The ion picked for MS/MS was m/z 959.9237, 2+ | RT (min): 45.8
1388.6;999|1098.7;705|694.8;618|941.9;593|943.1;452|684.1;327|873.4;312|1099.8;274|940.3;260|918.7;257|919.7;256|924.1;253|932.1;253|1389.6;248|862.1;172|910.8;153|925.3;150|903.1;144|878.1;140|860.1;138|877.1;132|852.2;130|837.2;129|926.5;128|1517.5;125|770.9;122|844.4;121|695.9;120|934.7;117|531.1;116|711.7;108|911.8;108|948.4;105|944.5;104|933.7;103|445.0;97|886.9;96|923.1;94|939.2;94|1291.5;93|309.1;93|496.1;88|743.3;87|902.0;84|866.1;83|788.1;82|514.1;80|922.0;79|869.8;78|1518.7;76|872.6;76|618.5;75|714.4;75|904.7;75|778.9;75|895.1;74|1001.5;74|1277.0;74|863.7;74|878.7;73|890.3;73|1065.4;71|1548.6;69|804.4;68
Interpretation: TSNVEPPEFGAAADGDADR (confidence 0.90)
Error: -0.6 ppm
Share of listed intensity explained: 26%
Backbone bonds with an ion: 6 of 18
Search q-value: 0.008
Order not shown by the fragments: T1-S2, N3-V4, P7-E8, G10-R19
Labelled peaks:
b5-17	514.1
b5	531.1
y14^2+	694.8
b8-17	837.2
y9-17	844.4
y17^2+	866.1
b9	1001.5
y11	1065.4
y13	1291.5
y14	1388.6
y14 iso1	1389.6
y15	1517.5

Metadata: enzyme=trypsin. The peptide ions were fragmented by CID. The fragment scans are low resolution (about ±0.5 m/z).